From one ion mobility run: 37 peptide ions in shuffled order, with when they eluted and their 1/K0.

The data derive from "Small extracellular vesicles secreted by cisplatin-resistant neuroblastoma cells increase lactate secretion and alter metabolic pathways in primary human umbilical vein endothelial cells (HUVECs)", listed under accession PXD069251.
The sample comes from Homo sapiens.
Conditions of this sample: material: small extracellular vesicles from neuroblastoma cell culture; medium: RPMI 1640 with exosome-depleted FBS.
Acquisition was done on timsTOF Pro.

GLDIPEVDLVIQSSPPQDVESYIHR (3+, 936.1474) RT 50.7 min; 1/K0 = 0.968
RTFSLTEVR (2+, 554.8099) RT 20.1 min; 1/K0 = 0.875
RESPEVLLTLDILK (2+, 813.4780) RT 46.8 min; 1/K0 = 1.062
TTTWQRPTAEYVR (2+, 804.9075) RT 19.6 min; 1/K0 = 1.043
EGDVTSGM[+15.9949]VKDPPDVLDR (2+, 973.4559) RT 23.9 min; 1/K0 = 1.124
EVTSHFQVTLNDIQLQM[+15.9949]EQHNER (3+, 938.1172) RT 31.7 min; 1/K0 = 1.055
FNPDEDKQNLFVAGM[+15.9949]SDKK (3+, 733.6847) RT 21.3 min; 1/K0 = 0.969
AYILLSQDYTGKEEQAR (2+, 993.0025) RT 28.0 min; 1/K0 = 1.198
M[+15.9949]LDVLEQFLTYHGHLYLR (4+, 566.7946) RT 49.7 min; 1/K0 = 0.855
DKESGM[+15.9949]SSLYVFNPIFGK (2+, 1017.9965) RT 44.0 min; 1/K0 = 1.164
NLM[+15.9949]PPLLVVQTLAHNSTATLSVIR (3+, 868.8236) RT 55.8 min; 1/K0 = 0.992
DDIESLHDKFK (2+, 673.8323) RT 17.1 min; 1/K0 = 0.970
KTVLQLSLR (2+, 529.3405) RT 25.0 min; 1/K0 = 0.878
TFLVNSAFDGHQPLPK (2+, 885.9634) RT 33.2 min; 1/K0 = 1.144
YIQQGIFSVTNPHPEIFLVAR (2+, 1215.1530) RT 47.1 min; 1/K0 = 1.319
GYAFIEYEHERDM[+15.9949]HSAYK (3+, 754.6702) RT 19.7 min; 1/K0 = 0.924
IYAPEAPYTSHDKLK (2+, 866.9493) RT 18.9 min; 1/K0 = 1.112
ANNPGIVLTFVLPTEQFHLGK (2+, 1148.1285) RT 53.2 min; 1/K0 = 1.247
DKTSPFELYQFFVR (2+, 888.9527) RT 52.3 min; 1/K0 = 1.091
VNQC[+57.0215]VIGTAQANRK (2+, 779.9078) RT 11.5 min; 1/K0 = 1.044
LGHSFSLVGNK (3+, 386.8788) RT 19.8 min; 1/K0 = 0.707
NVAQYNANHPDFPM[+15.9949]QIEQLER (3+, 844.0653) RT 33.6 min; 1/K0 = 0.941
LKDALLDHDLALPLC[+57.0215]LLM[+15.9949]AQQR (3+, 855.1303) RT 49.8 min; 1/K0 = 0.973
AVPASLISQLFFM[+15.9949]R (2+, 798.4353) RT 56.7 min; 1/K0 = 1.097
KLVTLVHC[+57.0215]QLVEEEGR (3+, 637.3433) RT 24.7 min; 1/K0 = 0.864
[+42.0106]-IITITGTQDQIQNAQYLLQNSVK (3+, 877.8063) RT 56.7 min; 1/K0 = 1.076
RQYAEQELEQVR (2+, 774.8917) RT 17.7 min; 1/K0 = 1.011
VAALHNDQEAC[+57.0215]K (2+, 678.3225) RT 9.4 min; 1/K0 = 0.941
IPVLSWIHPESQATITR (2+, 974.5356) RT 41.6 min; 1/K0 = 1.195
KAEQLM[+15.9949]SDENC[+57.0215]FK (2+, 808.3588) RT 13.5 min; 1/K0 = 1.035
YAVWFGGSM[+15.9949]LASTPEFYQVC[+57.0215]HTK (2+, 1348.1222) RT 43.7 min; 1/K0 = 1.368
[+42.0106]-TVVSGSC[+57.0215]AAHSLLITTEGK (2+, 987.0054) RT 33.9 min; 1/K0 = 1.236
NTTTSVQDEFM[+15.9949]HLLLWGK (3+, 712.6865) RT 50.8 min; 1/K0 = 0.900
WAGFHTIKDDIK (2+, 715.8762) RT 23.7 min; 1/K0 = 1.017
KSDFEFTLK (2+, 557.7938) RT 26.4 min; 1/K0 = 0.854
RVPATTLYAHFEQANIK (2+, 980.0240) RT 27.1 min; 1/K0 = 1.155
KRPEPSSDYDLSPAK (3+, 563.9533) RT 12.7 min; 1/K0 = 0.771